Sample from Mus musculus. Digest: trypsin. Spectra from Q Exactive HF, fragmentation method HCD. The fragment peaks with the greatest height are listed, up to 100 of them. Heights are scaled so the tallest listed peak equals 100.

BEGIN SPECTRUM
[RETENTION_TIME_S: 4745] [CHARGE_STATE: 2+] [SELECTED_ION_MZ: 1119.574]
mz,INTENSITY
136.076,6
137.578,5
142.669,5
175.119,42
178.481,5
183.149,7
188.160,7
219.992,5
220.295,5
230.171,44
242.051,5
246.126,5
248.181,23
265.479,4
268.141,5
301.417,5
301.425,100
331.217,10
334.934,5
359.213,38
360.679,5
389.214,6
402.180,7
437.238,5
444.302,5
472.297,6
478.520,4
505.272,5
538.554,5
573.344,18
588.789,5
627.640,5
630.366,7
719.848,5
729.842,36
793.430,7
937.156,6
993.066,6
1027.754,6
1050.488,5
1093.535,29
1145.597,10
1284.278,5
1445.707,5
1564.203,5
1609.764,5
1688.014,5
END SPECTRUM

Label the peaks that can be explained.
ion	m/z
cleaved tag	230.171
y1	175.119
b1	359.213
b8	1093.535
b3	573.344
a1	331.217
y9	1145.597
internal-C[+57.0215]LQ	402.180
b4	630.366
b5	793.430
b2	472.297
imm(Y)	136.076
y3	389.214
y12	1445.707
a2	444.302

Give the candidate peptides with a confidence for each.
1. [+229.1629]-ELTGYNADLIC[+57.0215]LQEVDR | 99%

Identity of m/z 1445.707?
The annotation at m/z 1445.707 is y12, which stands for the last 12 residues (NADLICLQEVDR), charge 1+.